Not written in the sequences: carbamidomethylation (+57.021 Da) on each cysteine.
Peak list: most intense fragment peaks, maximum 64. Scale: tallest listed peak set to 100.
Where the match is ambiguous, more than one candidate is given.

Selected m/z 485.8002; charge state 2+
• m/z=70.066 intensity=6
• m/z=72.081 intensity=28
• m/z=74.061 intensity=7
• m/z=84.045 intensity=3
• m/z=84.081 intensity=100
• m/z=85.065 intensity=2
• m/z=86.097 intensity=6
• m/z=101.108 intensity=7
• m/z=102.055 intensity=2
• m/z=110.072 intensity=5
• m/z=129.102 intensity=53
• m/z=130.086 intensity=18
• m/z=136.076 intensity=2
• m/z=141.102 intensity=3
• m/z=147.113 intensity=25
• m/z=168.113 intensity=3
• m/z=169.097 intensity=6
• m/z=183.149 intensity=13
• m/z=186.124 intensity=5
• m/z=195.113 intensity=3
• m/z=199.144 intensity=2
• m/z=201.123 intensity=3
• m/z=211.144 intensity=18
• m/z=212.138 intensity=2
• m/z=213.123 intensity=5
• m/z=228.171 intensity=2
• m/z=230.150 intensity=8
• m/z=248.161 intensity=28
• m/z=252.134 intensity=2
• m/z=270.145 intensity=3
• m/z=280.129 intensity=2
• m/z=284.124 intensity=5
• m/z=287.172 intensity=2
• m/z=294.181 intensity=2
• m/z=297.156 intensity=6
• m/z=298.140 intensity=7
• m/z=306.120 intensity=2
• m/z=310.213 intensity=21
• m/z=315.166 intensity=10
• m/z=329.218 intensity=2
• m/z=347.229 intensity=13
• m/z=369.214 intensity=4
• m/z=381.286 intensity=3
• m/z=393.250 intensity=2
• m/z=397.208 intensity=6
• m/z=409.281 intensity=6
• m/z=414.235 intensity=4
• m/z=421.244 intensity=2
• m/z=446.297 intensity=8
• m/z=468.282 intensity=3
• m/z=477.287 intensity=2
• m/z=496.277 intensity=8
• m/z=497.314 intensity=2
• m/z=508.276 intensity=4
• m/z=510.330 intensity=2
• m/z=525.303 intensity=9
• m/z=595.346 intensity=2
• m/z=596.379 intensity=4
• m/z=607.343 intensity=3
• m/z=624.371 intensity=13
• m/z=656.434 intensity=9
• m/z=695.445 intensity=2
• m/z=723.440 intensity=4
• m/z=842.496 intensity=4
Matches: {"KGEPIVVTK": 0.99}
Calculated monoisotopic mass: 969.5859 Da
Precursor error: -0.0 ppm
Cleavages seen: 7 of 8
Neutral mass: 969.586 Da
Stretches of unproven order: P4-I5
Peak labels:
ion	m/z
Imm-K-NH3	84.081
y1-H2O	129.102
Imm-V	72.081
y2	248.161
y1	147.113
internal PIV	310.213
internal PI	211.144
y1-NH3	130.086
y3	347.229
b6	624.371
internal PI-CO	183.149
b3	315.166
b5	525.303
y6	656.434
y2-H2O	230.150
y4	446.297
Imm-T	74.061
b3-NH3	298.140
a1	101.108
internal PIVV	409.281
Imm-L/I	86.097
b2-NH3	169.097
b3-H2O	297.156
Imm-P	70.066
internal GEPI	397.208
internal GEP	284.124
b2	186.124
y8	842.496
b5-NH3	508.276
a6	596.379
b7	723.440
b6-NH3	607.343
internal VT	201.123
Imm-E-H2O	84.045
b2-H2O	168.113
internal PIVVT	510.330
parent-NH3++	477.287
Imm-E	102.055
internal VV	199.144
y3-H2O	329.218
a7	695.445
a3	287.172

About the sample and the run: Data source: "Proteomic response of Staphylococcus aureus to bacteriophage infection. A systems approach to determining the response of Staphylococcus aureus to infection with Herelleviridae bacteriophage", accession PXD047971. Species of origin: Staphylococcus aureus. Sample conditions: strain: SA191REV (sequence type 239); material: cells; medium: LB. Protein digestion was performed with trypsin. Measurements were performed with Q Exactive HF as the instrument.